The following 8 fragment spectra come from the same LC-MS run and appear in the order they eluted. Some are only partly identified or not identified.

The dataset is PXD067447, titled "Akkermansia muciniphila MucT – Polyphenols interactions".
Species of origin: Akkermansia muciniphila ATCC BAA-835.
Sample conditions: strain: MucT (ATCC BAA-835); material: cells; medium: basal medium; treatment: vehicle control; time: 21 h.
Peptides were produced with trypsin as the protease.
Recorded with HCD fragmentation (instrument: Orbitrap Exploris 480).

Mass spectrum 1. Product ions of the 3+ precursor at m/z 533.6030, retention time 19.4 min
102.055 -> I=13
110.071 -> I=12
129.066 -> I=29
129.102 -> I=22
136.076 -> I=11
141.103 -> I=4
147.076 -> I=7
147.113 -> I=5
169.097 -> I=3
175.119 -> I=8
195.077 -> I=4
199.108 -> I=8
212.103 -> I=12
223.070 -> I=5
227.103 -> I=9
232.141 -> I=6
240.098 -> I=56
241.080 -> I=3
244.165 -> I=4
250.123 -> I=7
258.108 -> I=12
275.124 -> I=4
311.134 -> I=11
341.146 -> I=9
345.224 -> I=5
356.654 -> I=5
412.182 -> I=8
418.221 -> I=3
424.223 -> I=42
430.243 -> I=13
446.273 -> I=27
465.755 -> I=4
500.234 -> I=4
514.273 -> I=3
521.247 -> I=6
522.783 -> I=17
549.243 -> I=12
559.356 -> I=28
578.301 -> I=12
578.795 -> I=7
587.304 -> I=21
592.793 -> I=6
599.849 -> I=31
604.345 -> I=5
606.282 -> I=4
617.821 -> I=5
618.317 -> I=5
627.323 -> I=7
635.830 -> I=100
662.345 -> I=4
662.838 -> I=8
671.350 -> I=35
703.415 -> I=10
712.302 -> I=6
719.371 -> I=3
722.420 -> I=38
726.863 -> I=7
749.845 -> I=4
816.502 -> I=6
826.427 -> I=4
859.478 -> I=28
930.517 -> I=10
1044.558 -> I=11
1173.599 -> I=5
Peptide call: EQAPENAHYITIGR [firm, 99%]
Mass error: +1.4 ppm
Interpreted peaks: 175.119: y(1)+, 232.141: y(2)+, 345.224: y(3)+, 446.273: y(4)+, 559.356: y(5)+, 722.420: y(6)+, 859.478: y(7)+, 430.243: y(7)++, 930.517: y(8)+, 1044.558: y(9)+, 522.783: y(9)++, 1173.599: y(10)+, 587.304: y(10)++, 635.830: y(11)++, 424.223: y(11)+++, 671.350: y(12)++, 258.108: b(2)+, 514.273: y(9)-NH3++, 578.301: y(10)-H2O++, 578.795: y(10)-NH3++, 627.323: y(11)-NH3++, 662.345: y(12)-H2O++, 662.838: y(12)-NH3++, 726.863: y(13)-NH3++, 240.098: b(2)-H2O+, 241.080: b(2)-NH3+, 311.134: b(3)-H2O+, 102.055: a(1)+, 141.103: AP-CO internal, 169.097: AP internal, 199.108: PE-CO internal, 227.103: PE internal, 341.146: PEN internal, 412.182: APEN internal, 549.243: PENAH internal, 712.302: PENAHY internal, 110.071: immonium H, 136.076: immonium Y

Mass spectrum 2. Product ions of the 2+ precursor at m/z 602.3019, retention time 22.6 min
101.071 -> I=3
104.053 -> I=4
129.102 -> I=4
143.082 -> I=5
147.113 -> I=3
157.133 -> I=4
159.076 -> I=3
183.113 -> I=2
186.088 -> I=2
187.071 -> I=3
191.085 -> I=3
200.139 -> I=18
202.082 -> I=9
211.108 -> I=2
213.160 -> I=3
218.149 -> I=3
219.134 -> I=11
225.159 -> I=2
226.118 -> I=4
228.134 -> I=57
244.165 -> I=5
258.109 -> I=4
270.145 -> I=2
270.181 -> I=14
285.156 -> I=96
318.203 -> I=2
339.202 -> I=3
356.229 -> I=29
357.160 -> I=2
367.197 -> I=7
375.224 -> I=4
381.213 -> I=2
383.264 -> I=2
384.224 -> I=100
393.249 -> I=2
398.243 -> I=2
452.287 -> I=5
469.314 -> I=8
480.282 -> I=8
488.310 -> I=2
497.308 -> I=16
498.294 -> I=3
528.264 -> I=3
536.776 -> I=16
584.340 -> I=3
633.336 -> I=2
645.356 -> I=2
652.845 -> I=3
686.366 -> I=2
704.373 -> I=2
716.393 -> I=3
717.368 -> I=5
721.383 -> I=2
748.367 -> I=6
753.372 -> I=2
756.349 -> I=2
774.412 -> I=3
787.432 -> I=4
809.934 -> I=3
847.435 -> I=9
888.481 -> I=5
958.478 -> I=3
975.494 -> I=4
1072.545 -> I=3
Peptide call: MPQVDMNAVAK [good, 90%]
Mass error: +8.7 ppm
Interpreted peaks: 147.113: y(1)+, 218.149: y(2)+, 633.336: y(6)+, 748.367: y(7)+, 847.435: y(8)+, 975.494: y(9)+, 1072.545: y(10)+, 536.776: y(10)++, 357.160: b(3)+, 129.102: y(1)-H2O+, 200.139: y(2)-H2O+, 958.478: y(9)-NH3+, 528.264: y(10)-NH3++, 101.071: immonium Q, 104.053: immonium M
Likely co-fragmented peptide: SNITAAAENAIK/2 at m/z 601.82, with 202.082: b(2)+, 645.356: y(6)+, 716.393: y(7)+, 787.432: y(8)+, 888.481: y(9)+

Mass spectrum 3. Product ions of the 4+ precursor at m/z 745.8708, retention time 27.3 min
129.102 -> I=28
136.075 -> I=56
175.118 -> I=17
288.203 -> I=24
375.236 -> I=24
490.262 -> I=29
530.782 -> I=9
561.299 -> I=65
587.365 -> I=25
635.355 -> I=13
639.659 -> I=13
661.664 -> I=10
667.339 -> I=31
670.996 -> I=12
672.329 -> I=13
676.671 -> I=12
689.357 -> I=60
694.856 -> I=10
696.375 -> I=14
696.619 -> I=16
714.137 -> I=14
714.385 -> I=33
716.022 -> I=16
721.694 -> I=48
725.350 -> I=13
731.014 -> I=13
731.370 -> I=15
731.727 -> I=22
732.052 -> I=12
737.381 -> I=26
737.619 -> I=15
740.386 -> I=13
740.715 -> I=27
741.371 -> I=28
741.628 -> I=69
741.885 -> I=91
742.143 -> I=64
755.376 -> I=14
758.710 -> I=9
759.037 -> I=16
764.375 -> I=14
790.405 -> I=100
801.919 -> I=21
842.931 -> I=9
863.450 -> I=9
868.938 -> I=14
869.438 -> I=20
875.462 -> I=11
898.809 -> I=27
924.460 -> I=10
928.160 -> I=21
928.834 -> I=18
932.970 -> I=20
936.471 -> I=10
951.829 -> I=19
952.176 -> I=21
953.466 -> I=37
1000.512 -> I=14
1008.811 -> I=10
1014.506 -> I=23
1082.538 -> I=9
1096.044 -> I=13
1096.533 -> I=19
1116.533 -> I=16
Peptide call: IAYREMPEELRGKYQYYTQADLSR [good, 90%]
Mass error: -0.3 ppm
Interpreted peaks: 175.118: y(1)+, 375.236: y(3)+, 490.262: y(4)+, 561.299: y(5)+, 689.357: y(6)+, 790.405: y(7)+, 953.466: y(8)+, 1116.533: y(9)+, 764.375: b(6)+, 694.856: b(11)++, 868.938: b(14)++, 932.970: b(15)++, 1014.506: b(16)++, 676.671: b(16)+++, 1096.044: b(17)++, 672.329: y(6)-NH3+, 924.460: b(15)-NH3++, 741.371: p-H2O++++, 136.075: immonium Y, 741.628: p-H2O++++ isotope, 741.885: p-H2O++++ 2nd isotope, 742.143: p-H2O++++ 3rd isotope, 869.438: b(14)++ isotope

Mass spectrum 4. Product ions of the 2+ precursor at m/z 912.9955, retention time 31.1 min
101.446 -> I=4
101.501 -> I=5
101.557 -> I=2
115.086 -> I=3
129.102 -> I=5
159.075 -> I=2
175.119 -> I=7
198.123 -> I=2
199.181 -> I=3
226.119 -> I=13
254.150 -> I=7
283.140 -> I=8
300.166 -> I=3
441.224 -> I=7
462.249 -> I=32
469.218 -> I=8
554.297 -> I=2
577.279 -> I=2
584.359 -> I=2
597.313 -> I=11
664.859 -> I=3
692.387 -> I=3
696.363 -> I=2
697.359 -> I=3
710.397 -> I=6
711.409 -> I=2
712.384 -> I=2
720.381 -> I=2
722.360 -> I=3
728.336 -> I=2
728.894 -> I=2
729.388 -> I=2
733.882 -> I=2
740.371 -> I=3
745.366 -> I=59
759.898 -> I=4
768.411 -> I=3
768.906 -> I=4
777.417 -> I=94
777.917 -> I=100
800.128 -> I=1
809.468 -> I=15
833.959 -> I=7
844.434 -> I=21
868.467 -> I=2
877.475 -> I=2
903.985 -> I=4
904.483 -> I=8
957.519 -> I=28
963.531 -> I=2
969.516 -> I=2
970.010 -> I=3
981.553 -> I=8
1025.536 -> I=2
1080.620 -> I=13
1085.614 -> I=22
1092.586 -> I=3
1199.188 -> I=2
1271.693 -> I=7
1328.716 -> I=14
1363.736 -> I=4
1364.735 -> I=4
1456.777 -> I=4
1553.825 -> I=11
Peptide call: ASIPQGWKLVPADGMVR [firm, 99%]
Mass error: +2.6 ppm
Interpreted peaks: 175.119: y(1)+, 462.249: y(4)+, 577.279: y(5)+, 745.366: y(7)+, 844.434: y(8)+, 957.519: y(9)+, 1085.614: y(10)+, 1271.693: y(11)+, 1328.716: y(12)+, 664.859: y(12)++, 1456.777: y(13)+, 728.894: y(13)++, 1553.825: y(14)+, 777.417: y(14)++, 833.959: y(15)++, 877.475: y(16)++, 159.075: b(2)+, 554.297: b(6)+, 740.371: b(7)+, 868.467: b(8)+, 981.553: b(9)+, 1080.620: b(10)+, 1363.736: b(13)+, 728.336: y(7)-NH3+, 720.381: y(13)-NH3++, 768.411: y(14)-H2O++, 768.906: y(14)-NH3++, 254.150: b(3)-H2O+, 722.360: b(7)-H2O+, 903.985: p-H2O++, 904.483: p-NH3++, 198.123: PQ-CO internal, 226.119: PQ internal, 283.140: PQG internal, 469.218: PQGW internal, 597.313: PQGWK internal, 710.397: PQGWKL internal, 777.917: y(14)++ isotope, 1364.735: b(13)+ isotope

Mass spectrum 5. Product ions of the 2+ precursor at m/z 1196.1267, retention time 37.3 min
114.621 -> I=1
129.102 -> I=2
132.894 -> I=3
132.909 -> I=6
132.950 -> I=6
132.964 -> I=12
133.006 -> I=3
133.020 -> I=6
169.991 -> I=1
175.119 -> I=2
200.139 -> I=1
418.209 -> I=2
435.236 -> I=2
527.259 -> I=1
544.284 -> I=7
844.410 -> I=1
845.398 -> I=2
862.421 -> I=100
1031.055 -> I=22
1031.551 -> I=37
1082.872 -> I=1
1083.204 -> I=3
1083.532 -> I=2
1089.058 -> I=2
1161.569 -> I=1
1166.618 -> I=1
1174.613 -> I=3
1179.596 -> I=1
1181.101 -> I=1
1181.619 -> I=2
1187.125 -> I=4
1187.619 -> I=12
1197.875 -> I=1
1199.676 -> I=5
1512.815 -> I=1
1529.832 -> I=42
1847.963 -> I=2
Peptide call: SKDGRPVTLYILADPWGSPYR [good, 90%]
Mass error: +0.2 ppm
Interpreted peaks: 175.119: y(1)+, 435.236: y(3)+, 862.421: y(7)+, 1161.569: y(10)+, 1847.963: y(16)+, 1031.055: y(18)++, 544.284: b(5)+, 1529.832: b(14)+, 418.209: y(3)-NH3+, 844.410: y(7)-H2O+, 845.398: y(7)-NH3+, 527.259: b(5)-NH3+, 1512.815: b(14)-NH3+, 1187.125: p-H2O++, 1187.619: p-NH3++, 1031.551: y(18)++ isotope

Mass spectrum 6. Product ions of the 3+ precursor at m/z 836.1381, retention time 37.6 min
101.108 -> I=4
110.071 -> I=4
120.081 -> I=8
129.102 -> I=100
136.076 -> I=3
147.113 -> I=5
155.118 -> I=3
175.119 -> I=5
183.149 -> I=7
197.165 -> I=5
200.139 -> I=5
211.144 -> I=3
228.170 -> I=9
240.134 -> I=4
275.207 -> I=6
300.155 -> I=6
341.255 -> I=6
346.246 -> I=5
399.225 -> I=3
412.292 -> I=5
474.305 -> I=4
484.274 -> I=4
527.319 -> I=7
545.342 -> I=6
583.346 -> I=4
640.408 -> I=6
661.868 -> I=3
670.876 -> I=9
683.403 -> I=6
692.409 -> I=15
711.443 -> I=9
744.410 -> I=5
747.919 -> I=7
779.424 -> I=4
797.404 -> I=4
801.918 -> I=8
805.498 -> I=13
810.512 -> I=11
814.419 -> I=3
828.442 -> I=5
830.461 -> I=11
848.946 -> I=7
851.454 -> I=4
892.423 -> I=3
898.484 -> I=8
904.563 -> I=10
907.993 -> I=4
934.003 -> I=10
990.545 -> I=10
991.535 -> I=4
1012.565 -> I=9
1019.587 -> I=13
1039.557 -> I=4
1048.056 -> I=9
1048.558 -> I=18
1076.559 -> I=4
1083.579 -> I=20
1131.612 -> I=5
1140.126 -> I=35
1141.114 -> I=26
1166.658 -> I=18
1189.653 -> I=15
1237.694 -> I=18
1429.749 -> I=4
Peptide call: KVLADLAVSDEKAFDVIFAQAKK [firm, 99%]
Mass error: +3.3 ppm
Interpreted peaks: 147.113: y(1)+, 275.207: y(2)+, 346.246: y(3)+, 474.305: y(4)+, 545.342: y(5)+, 692.409: y(6)+, 805.498: y(7)+, 904.563: y(8)+, 1019.587: y(9)+, 1166.658: y(10)+, 1237.694: y(11)+, 683.403: y(12)++, 747.919: y(13)++, 848.946: y(15)++, 898.484: y(16)++, 934.003: y(17)++, 990.545: y(18)++, 1048.056: y(19)++, 1083.579: y(20)++, 1140.126: y(21)++, 1189.653: y(22)++, 228.170: b(2)+, 341.255: b(3)+, 412.292: b(4)+, 527.319: b(5)+, 640.408: b(6)+, 711.443: b(7)+, 810.512: b(8)+, 1012.565: b(10)+, 670.876: b(13)++, 744.410: b(14)++, 801.918: b(15)++, 851.454: b(16)++, 907.993: b(17)++, 129.102: y(1)-H2O+, 1039.557: y(19)-NH3++, 1131.612: y(21)-NH3++, 211.144: b(2)-NH3+, 661.868: b(13)-H2O++, 101.108: a(1)+, 830.461: p-NH3+++, 200.139: KA internal, 300.155: LAD internal, 399.225: VLAD internal, 120.081: immonium F, 1048.558: y(19)++ isotope

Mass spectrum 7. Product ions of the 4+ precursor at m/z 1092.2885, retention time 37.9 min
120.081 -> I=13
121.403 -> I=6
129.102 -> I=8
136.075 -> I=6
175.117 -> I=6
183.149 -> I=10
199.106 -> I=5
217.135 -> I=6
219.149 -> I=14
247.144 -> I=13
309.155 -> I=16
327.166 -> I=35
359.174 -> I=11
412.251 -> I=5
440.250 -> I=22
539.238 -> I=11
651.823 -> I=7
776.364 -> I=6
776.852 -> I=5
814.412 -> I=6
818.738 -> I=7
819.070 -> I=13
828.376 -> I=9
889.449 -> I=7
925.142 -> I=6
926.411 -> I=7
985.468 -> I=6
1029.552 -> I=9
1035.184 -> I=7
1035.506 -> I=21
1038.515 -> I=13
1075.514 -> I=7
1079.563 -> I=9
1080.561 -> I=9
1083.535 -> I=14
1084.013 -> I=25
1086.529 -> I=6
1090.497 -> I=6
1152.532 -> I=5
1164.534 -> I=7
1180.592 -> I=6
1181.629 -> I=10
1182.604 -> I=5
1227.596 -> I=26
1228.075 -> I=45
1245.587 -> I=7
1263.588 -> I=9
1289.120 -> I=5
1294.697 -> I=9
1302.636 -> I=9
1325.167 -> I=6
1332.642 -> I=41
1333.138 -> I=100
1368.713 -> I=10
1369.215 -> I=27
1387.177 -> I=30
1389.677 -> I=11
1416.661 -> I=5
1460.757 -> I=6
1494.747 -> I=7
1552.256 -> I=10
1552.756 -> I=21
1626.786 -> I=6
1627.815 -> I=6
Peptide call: FVFSSTCATYGVPTQIPIPETEKQDPINPYGSSKYMLEK [tentative, 60%]
Interpreted peaks: 1302.636: y(11)+, 651.823: y(11)++, 1416.661: y(12)+, 1227.596: y(21)++, 818.738: y(21)+++, 1332.642: y(23)++, 1552.256: y(27)++, 1035.184: y(27)+++, 247.144: b(2)+, 1263.588: b(12)+, 129.102: y(1)-H2O+, 1494.747: y(26)-H2O++, 926.411: b(9)-H2O+, 219.149: a(2)+, 309.155: PTQ-H2O internal, 327.166: PTQ internal, 440.250: PTQI internal, 120.081: immonium F, 136.075: immonium Y, 819.070: y(21)+++ isotope, 1333.138: y(23)++ isotope, 1552.756: y(27)++ isotope

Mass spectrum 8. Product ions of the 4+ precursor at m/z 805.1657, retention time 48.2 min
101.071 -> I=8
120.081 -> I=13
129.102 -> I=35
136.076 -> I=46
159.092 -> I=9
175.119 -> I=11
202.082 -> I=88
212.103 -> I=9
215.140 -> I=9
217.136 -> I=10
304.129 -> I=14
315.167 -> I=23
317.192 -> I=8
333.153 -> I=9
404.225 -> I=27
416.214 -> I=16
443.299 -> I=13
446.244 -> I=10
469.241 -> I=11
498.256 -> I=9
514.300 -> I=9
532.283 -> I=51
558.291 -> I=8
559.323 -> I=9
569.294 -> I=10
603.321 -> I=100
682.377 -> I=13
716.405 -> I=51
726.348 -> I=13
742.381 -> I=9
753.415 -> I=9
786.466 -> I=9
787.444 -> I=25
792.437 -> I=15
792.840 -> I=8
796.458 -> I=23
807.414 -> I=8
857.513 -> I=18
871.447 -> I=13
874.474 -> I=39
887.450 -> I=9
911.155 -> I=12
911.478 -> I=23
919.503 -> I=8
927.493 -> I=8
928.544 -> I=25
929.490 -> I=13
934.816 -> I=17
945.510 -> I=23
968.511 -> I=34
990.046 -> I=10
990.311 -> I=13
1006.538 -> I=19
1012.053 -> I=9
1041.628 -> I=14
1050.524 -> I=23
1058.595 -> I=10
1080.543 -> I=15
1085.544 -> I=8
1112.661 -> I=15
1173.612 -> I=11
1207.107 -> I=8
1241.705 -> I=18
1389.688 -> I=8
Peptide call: SNITAAAENAIKSWATAKSEDLASAIAQSAAR [firm, 99%]
Mass error: -1.2 ppm
Interpreted peaks: 175.119: y(1)+, 317.192: y(3)+, 404.225: y(4)+, 532.283: y(5)+, 603.321: y(6)+, 716.405: y(7)+, 787.444: y(8)+, 874.474: y(9)+, 945.510: y(10)+, 1058.595: y(11)+, 1173.612: y(12)+, 1389.688: y(14)+, 887.450: y(26)+++, 934.816: y(28)+++, 968.511: y(29)+++, 202.082: b(2)+, 315.167: b(3)+, 416.214: b(4)+, 558.291: b(6)+, 1080.543: b(21)++, 927.493: y(10)-H2O+, 469.241: b(5)-H2O+, 1207.107: b(24)-H2O++, 215.140: IT internal, 101.071: immonium Q, 159.092: immonium W